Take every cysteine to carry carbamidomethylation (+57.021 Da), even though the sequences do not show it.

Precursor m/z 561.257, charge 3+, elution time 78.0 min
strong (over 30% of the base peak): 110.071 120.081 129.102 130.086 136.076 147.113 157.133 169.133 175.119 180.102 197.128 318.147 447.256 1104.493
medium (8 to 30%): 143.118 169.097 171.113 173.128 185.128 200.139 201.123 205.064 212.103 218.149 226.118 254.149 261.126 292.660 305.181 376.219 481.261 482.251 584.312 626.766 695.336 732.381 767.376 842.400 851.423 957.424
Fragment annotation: y1 at 147.11, y2 at 218.15, y3 at 305.18, y4 at 376.22, y5 at 447.26, y6 at 584.31, y6^2 at 292.66, y8 at 842.40, y9 at 957.42, y10 at 1104.49, b2 at 261.13, b3 at 318.15, y1-H2O at 129.10, y1-NH3 at 130.09, y2-H2O at 200.14, y2-NH3 at 201.12, y4-NH3^2 at 180.10, b2-CH4SO at 197.13, b3-CH4SO at 254.15, int(GL-CO) at 143.12, int(GL) at 171.11, int(M[+15.9949]G) at 205.06, imm H at 110.07, imm F at 120.08
Interpretation: IM[+15.9949]GLM[+15.9949]FDEEHAASAK [firm, 99%]
Modified residues: oxidation on M2 and oxidation on M5
Molecular formula: C71H112N18O25S2
Theoretical neutral mass: 1680.7487 Da
Bond coverage: 11 of 14
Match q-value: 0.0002
Observed mass: 1680.749 Da
Residues the ladder does not order: I1-M2, L4-M5

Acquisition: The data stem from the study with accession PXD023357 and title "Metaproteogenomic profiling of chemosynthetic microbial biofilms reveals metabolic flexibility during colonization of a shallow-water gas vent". Protease for the digest: trypsin.